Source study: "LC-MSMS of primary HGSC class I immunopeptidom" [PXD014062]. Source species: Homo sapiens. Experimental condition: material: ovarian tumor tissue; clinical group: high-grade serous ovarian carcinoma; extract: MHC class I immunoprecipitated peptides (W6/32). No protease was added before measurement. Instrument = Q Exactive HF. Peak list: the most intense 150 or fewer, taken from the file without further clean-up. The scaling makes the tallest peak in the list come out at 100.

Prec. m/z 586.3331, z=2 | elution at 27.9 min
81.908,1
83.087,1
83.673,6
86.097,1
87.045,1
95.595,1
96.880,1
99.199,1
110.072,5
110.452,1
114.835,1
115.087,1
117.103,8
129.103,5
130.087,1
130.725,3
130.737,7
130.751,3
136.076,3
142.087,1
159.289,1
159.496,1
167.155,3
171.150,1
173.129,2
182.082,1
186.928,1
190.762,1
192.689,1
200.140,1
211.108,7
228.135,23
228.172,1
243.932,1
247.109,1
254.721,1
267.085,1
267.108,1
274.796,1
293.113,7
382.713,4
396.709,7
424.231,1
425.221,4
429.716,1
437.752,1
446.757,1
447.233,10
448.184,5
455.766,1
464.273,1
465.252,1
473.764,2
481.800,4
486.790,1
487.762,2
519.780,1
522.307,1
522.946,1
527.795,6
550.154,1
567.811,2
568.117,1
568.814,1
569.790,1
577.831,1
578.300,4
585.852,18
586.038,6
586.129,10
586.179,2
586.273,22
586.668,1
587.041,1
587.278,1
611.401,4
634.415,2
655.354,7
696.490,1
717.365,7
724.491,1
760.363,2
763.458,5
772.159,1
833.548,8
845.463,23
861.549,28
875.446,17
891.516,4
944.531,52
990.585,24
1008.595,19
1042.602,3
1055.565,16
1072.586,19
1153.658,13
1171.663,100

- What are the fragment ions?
  182.082 (y(1)+ +Y), 448.184 (y(3)+ +HE), 717.365 (y(5)+ +RI), 845.463 (y(6)+ +K), 944.531 (y(7)+ +V), 1072.586 (y(8)+ +Q), 228.135 (b(2)+ +VQ), 611.401 (b(5)+ +VKR), 724.491 (b(6)+ +I), 861.549 (b(7)+ +H), 990.585 (b(8)+ +E), 293.113 (y(2)-H2O+), 1055.565 (y(8)-NH3+), 527.795 (y(8)-H2O++), 211.108 (b(2)-NH3+), 486.790 (b(8)-H2O++), 200.140 (a(2)+), 696.490 (a(6)+), 833.548 (a(7)+), 1171.663 (precursor+), 228.172 (VK internal), 267.108 (HE internal), 86.097 (imm(L/I)), 110.072 (imm(H)), 136.076 (imm(Y))

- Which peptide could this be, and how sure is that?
  VQVKRIHEY
P(correct): 0.99

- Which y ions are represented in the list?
  y1, y3, y5, y6, y7 and y8.

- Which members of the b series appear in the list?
  b2, b5, b6, b7 and b8.

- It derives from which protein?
  Glycogen phosphorylase, liver form (PYGL, P06737), residues 566 to 574; number of other genes with the same peptide: 1.

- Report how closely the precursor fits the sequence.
  The error is +0.6 ppm, given a calculated m/z of 586.3327.